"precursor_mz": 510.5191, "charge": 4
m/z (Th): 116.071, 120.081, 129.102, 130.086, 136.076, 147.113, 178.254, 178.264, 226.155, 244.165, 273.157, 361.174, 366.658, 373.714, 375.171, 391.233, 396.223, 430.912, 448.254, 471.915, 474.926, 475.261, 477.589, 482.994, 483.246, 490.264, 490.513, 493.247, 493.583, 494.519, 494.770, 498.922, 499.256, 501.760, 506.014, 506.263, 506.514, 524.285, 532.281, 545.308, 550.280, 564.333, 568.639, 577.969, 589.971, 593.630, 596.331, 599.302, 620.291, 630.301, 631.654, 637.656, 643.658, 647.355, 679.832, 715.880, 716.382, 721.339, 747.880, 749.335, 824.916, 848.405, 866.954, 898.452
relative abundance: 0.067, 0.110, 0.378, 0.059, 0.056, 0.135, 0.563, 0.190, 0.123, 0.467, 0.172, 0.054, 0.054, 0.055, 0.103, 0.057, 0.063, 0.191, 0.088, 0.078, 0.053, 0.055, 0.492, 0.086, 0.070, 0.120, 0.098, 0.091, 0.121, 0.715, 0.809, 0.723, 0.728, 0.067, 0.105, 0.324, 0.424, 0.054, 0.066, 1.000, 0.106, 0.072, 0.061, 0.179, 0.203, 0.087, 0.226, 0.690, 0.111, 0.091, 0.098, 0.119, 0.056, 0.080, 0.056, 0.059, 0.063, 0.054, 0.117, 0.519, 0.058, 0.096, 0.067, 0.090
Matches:
1. WRYNEVKKKM[Oxidation]DPGFPK, 99%
PTMs: oxidation on M10; Calculated monoisotopic mass: 2038.0459 Da; Bond coverage: 9 of 15; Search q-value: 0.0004; Organism: Homo sapiens; Observed mass: 2038.047 Da
Annotated peaks: y(1) = 147.113 | y(2) = 244.165 | y(3) = 391.233 | y(4) = 448.254 | y(5) = 545.308 | y(5)++ = 273.157 | y(9)++ = 532.281 | y(10)++ = 596.331 | y(11)+++ = 430.912 | b(4) = 620.291 | b(5) = 749.335 | b(5)++ = 375.171 | b(6) = 848.405 | b(11)++ = 747.880 | b(11)+++ = 498.922 | b(13)++ = 824.916 | b(13)+++ = 550.280 | b(14)++ = 898.452 | b(14)+++ = 599.302 | b(15)+++ = 631.654 | y(1)-H2O = 129.102 | y(1)-NH3 = 130.086 | y(2)-H2O = 226.155 | y(10)-CH4SO++ = 564.333 | b(5)-NH3++ = 366.658 | a(5) = 721.339 | precursor-CH4SO++++ = 494.519 | precursor-H2O++++ = 506.014 | precursor-NH3++++ = 506.263 | F immonium = 120.081 | Y immonium = 136.076 | precursor-CH4SO++++ isotope = 494.770 | b(11)+++ isotope = 499.256 | precursor-NH3++++ isotope = 506.514

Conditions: The sample was taken from Homo sapiens. No protease digestion was performed before the peptides were measured. Instrument used: Orbitrap Fusion Lumos. Fragmentation used: HCD.